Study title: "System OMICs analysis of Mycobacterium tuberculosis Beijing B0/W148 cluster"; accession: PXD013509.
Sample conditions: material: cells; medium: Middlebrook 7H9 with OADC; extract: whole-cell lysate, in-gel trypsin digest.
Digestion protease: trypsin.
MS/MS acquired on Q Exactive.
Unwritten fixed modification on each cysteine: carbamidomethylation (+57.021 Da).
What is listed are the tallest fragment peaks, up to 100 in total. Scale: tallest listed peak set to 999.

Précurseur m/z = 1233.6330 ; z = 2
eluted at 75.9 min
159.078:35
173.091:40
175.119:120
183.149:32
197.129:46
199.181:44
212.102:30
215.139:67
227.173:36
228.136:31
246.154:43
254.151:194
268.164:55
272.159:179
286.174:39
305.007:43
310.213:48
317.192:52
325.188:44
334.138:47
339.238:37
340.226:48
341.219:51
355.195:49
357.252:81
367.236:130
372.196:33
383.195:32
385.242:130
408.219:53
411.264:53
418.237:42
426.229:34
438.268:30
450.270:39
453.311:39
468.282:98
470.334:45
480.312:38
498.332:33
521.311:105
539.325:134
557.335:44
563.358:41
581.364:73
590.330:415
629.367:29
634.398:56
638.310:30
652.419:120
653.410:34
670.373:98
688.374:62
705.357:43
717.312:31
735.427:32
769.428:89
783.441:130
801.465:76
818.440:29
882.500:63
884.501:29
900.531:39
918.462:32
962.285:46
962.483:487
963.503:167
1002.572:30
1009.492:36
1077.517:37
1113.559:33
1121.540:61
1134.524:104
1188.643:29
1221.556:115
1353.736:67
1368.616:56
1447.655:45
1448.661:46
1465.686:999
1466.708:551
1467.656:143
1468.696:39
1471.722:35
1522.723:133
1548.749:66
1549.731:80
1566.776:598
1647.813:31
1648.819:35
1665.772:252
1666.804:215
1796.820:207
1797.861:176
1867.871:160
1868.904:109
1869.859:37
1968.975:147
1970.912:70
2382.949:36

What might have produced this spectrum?
LGTLLTAMVTPFSGDGSLDTATAAR (99%)

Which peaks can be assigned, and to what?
[(173.091, "int(TA)"), (175.119, "y1"), (197.129, "int(TL-H2O)"), (199.181, "int(LL-CO)"), (215.139, "int(TL)"), (227.173, "int(LL)"), (246.154, "y2"), (254.151, "b3-H2O"), (268.164, "int(LTA-H2O)"), (272.159, "b3"), (286.174, "int(LTA)"), (317.192, "y3"), (367.236, "b4-H2O"), (385.242, "b4"), (418.237, "y4"), (470.334, "a5"), (480.312, "b5-H2O"), (498.332, "b5"), (581.364, "b6-H2O"), (590.330, "y6"), (705.357, "y7"), (783.441, "b8-H2O"), (801.465, "b8"), (818.440, "y8"), (882.500, "b9-H2O"), (900.531, "b9"), (962.483, "y10"), (1077.517, "y11"), (1134.524, "y12"), (1221.556, "y13"), (1368.616, "y14"), (1447.655, "y15-H2O"), (1448.661, "y15-NH3"), (1465.686, "y15"), (1548.749, "y16-H2O"), (1549.731, "y16-NH3"), (1647.813, "y17-H2O"), (1648.819, "b17"), (1796.820, "y18"), (1867.871, "y19")]

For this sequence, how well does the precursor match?
m/z calculated: 1233.6309. Resulting error: +1.7 ppm.

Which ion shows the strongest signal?
The signal at m/z 1465.686 corresponds to y15, namely the last 15 residues (PFSGDGSLDTATAAR), charge 1+.

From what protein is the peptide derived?
4-hydroxy-tetrahydrodipicolinate synthase (dapA, P9WP25), residues 12 to 36.

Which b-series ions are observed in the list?
b3, b4, b5, b8, b9 and b17.